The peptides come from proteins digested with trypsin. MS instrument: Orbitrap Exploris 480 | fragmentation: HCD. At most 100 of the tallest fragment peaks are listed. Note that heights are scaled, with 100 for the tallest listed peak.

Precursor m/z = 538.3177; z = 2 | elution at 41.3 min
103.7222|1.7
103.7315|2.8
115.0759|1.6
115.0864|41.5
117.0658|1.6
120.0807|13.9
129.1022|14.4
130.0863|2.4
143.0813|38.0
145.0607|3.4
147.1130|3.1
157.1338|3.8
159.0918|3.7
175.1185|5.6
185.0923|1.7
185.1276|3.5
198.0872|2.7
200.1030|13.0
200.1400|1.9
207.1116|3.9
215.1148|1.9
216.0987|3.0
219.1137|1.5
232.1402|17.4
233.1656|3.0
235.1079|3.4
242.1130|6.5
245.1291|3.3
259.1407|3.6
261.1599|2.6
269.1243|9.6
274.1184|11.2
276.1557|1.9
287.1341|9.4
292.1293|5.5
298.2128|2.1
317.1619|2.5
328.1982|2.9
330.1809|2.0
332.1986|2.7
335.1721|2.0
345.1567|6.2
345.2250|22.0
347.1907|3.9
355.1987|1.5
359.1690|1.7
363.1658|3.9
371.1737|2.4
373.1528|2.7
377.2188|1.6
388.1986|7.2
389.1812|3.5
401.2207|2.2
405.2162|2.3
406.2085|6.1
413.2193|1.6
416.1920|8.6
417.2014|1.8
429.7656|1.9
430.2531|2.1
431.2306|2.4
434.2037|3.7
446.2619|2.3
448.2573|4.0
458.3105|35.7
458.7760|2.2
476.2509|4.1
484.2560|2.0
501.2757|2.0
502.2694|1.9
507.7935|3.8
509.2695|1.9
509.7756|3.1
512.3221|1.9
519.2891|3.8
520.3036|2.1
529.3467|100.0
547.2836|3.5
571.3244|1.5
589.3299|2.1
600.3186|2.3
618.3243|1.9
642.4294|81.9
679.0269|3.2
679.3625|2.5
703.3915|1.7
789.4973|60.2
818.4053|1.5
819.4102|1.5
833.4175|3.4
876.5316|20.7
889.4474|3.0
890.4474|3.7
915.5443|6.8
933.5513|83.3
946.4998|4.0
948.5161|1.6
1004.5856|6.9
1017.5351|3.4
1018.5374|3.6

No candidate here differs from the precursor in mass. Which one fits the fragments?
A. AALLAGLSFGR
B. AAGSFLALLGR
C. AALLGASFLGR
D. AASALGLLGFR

The answer is AAGSFLALLGR, option B.

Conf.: 0.99
Labelled peaks:
- 175.1185: y1+
- 232.1402: y2+
- 345.2250: y3+
- 458.3105: y4+
- 529.3467: y5+
- 642.4294: y6+
- 789.4973: y7+
- 876.5316: y8+
- 933.5513: y9+
- 1004.5856: y10+
- 143.0813: b2+
- 200.1030: b3+
- 287.1341: b4+
- 434.2037: b5+
- 547.2836: b6+
- 618.3243: b7+
- 215.1148: y2-NH3+
- 328.1982: y3-NH3+
- 512.3221: y5-NH3+
- 429.7656: y8-H2O++
- 430.2531: y8-NH3++
- 915.5443: y9-H2O+
- 269.1243: b4-H2O+
- 416.1920: b5-H2O+
- 600.3186: b7-H2O+
- 115.0864: a2+
- 259.1407: a4+
- 406.2085: a5+
- 519.2891: a6+
- 117.0658: internal GS-CO
- 145.0607: internal GS
- 198.0872: internal AGS-H2O
- 207.1116: internal SF-CO
- 216.0987: internal AGS
- 233.1656: internal FL-CO
- 235.1079: internal SF
- 261.1599: internal FL
- 274.1184: internal GSF-H2O
- 292.1293: internal GSF
- 298.2128: internal LAL
- 332.1986: internal FLA
- 363.1658: internal AGSF
- 405.2162: internal GSFL
- 120.0807: Imm-F
Likely co-fragmented peptide: LAERFESLLAKADAWVAEK, 4+, precursor 537.54. Ions: y1+ 147.1130, b2+ 185.1276, y2+ 276.1557, y3+ 347.1907, y4+ 446.2619, y7+ 818.4053, b7+ 833.4175, b8+ 946.4998, y9+ 1017.5351